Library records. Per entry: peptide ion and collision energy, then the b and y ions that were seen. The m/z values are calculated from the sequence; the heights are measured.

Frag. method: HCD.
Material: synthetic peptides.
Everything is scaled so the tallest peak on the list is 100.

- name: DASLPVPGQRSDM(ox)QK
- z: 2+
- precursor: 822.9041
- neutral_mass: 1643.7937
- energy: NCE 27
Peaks
147.113  4 [y1]
187.071  6 [b2]
274.103  49 [b3]
275.171  3 [y2]
387.187  18 [b4]
422.207  14 [y3]
484.240  15 [b5]
531.753  35 [y9++]
537.234  1 [y4]
583.309  15 [b6]
629.814  100 [y11++]
686.356  17 [y12++]
729.872  15 [y13++]
749.851  1 [b14++]
765.391  47 [y14++]
780.367  1 [y6]
908.425  1 [y7]
965.447  2 [y8]
1062.500  99 [y9]
1161.568  5 [y10]
1223.601  12 [b12]
1258.621  81 [y11]
1370.637  2 [b13]
1498.695  1 [b14]

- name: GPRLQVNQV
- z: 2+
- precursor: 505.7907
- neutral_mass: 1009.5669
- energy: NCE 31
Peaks
118.086  11 [y1]
155.081  2 [b2]
246.145  13 [y2]
276.666  12 [b5++]
311.183  14 [b3]
326.200  7 [b6++]
360.188  5 [y3]
383.222  17 [b7++]
424.267  11 [b4]
447.251  22 [b8++]
459.256  1 [y4]
552.325  99 [b5]
651.394  84 [b6]
765.437  100 [b7]
893.495  21 [b8]

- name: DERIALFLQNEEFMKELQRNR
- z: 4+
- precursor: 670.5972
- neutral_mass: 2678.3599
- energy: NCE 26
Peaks
175.119  11 [y1]
245.077  7 [b2]
423.229  31 [b7++]
479.771  23 [b8++]
543.801  7 [b9++]
574.618  10 [y13+++]
585.299  15 [b5]
611.330  14 [y9++]
612.312  18 [y14+++]
661.335  18 [y15+++]
665.344  22 [b11++]
675.851  30 [y10++]
698.383  52 [b6]
740.372  21 [y11++]
797.394  100 [y12++]
845.452  68 [b7]
861.423  46 [y13++]
917.965  24 [y14++]
958.536  27 [b8]
991.499  10 [y15++]
1086.594  10 [b9]

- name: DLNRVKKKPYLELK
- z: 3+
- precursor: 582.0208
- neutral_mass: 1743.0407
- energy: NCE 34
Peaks
147.113  53 [y1]
229.118  4 [b2]
260.197  28 [y2]
381.723  17 [y6++]
389.239  5 [y3]
427.764  10 [b7++]
445.771  5 [y7++]
491.811  26 [b8++]
499.262  10 [b4]
502.324  8 [y4]
540.338  3 [b9++]
598.331  6 [b5]
665.387  100 [y5]
678.411  3 [b11++]
726.426  18 [b6]
742.933  18 [b12++]
758.472  2 [y12++]
762.440  32 [y6]
799.475  8 [b13++]
854.521  14 [b7]
890.535  3 [y7]
982.616  7 [b8]

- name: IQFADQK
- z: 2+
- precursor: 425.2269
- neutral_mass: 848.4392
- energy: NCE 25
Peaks
147.113  3 [y1]
242.150  47 [b2]
275.171  24 [y2]
304.656  1 [y5++]
368.685  4 [y6++]
389.218  4 [b3]
390.198  10 [y3]
460.255  1 [b4]
461.235  14 [y4]
575.282  2 [b5]
608.304  100 [y5]
703.341  1 [b6]
736.362  19 [y6]

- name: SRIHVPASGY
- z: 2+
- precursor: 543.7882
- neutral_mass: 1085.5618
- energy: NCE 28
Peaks
182.081  12 [y1]
239.103  9 [y2]
244.140  2 [b2]
297.180  8 [b5++]
326.135  10 [y3]
345.706  10 [b6++]
357.224  1 [b3]
381.224  20 [b7++]
397.172  2 [y4]
424.741  10 [b8++]
453.251  10 [b9++]
494.225  59 [y5]
494.283  13 [b4]
593.352  100 [b5]
690.405  1 [b6]
730.352  1 [y7]
761.442  12 [b7]
843.436  1 [y8]
848.474  6 [b8]
905.495  8 [b9]

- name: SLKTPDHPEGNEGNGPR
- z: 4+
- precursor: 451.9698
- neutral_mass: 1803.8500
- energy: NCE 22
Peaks
136.589  1 [y2++]
165.100  4 [y3++]
175.119  4 [y1]
201.123  3 [b2]
222.122  4 [y4++]
250.632  1 [y5++]
272.172  11 [y2]
329.193  44 [y3]
390.206  2 [b7++]
392.860  2 [b11+++]
430.266  1 [b4]
435.874  19 [b12+++]
443.236  53 [y4]
454.881  3 [b13+++]
500.258  17 [y5]
503.254  4 [b9++]
511.902  6 [b15+++]
531.764  10 [b10++]
588.786  100 [b11++]
653.307  27 [b12++]
681.818  23 [b13++]
738.839  2 [b14++]
779.405  3 [b7]

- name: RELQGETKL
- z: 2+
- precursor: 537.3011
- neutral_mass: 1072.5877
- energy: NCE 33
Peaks
132.102  5 [y1]
260.197  27 [y2]
264.150  1 [b4++]
286.151  3 [b2]
292.661  2 [b5++]
357.182  1 [b6++]
361.245  16 [y3]
399.235  8 [b3]
407.706  3 [b7++]
471.754  4 [b8++]
527.294  22 [b4]
547.309  3 [y5]
584.315  17 [b5]
713.358  100 [b6]
814.405  80 [b7]
942.500  11 [b8]

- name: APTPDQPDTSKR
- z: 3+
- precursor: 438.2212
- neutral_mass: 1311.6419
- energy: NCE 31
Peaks
169.097  23 [b2]
175.119  7 [y1]
246.150  7 [y4++]
270.145  8 [b3]
303.214  3 [y2]
352.190  16 [y6++]
390.246  6 [y3]
416.220  6 [y7++]
473.733  8 [y8++]
482.225  3 [b5]
491.294  18 [y4]
522.259  100 [y9++]
572.783  34 [y10++]
606.321  12 [y5]
621.310  8 [y11++]
703.373  51 [y6]
831.432  8 [y7]
946.459  8 [y8]
1043.512  5 [y9]

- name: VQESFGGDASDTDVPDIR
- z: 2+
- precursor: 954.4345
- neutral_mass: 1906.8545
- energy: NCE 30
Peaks
175.119  15 [y1]
228.134  62 [b2]
288.203  100 [y2]
357.177  21 [b3]
403.230  3 [y3]
444.209  9 [b4]
500.283  76 [y4]
599.351  41 [y5]
714.378  6 [y6]
815.426  19 [y7]
820.347  5 [b8]
930.453  12 [y8]
1017.485  24 [y9]
1088.522  24 [y10]
1203.549  12 [y11]
1260.570  25 [y12]
1317.592  61 [y13]
1464.660  22 [y14]
1551.692  20 [y15]
1680.735  13 [y16]

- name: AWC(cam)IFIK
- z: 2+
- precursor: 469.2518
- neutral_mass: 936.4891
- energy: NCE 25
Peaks
147.113  7 [y1]
258.124  31 [b2]
260.197  5 [y2]
340.694  2 [y5++]
407.265  8 [y3]
418.154  5 [b3]
433.733  15 [y6++]
520.349  12 [y4]
531.238  1 [b4]
678.307  2 [b5]
680.380  100 [y5]
791.391  1 [b6]
866.459  7 [y6]

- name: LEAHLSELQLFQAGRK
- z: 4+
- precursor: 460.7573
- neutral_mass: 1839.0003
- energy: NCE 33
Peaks
147.113  53 [y1]
216.140  8 [y4++]
226.119  10 [b4++]
243.134  22 [b2]
353.703  19 [y6++]
360.235  23 [y3]
410.245  18 [y7++]
431.272  53 [y4]
447.240  7 [b8++]
451.230  22 [b4]
474.275  22 [y8++]
509.619  14 [y13+++]
511.269  12 [b9++]
530.817  12 [y9++]
559.331  100 [y5]
564.314  9 [b5]
576.313  13 [y15+++]
638.854  22 [y11++]
695.396  10 [y12++]
706.399  77 [y6]
780.389  45 [b7]
819.484  34 [y7]
893.473  25 [b8]
1021.531  17 [b9]

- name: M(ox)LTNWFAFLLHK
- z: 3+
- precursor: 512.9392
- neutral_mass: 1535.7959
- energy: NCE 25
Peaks
147.113  7 [y1]
261.127  19 [b2]
284.172  14 [y2]
329.208  23 [y5++]
362.174  2 [b3]
364.726  22 [y6++]
397.256  15 [y3]
438.261  17 [y7++]
476.217  8 [b4]
510.340  26 [y4]
531.300  13 [y8++]
588.322  8 [y9++]
638.846  65 [y10++]
657.408  57 [y5]
662.297  44 [b5]
695.388  15 [y11++]
728.445  100 [y6]
809.365  7 [b6]
875.514  17 [y7]
880.402  2 [b7]
1027.471  2 [b8]
1061.593  7 [y8]

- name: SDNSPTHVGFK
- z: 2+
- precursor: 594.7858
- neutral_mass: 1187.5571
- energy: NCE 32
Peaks
147.113  19 [y1]
203.066  29 [b2]
294.181  6 [y2]
317.109  18 [b3]
344.692  1 [y6++]
351.203  29 [y3]
393.219  19 [y7++]
404.141  17 [b4]
436.735  13 [y8++]
450.271  20 [y4]
493.756  13 [y9++]
501.194  1 [b5]
551.270  7 [y10++]
587.330  15 [y5]
602.242  1 [b6]
688.378  12 [y6]
739.301  6 [b7]
785.430  100 [y7]
838.369  7 [b8]
872.462  25 [y8]
895.390  4 [b9]
986.505  14 [y9]
1042.459  4 [b10]
1101.532  1 [y10]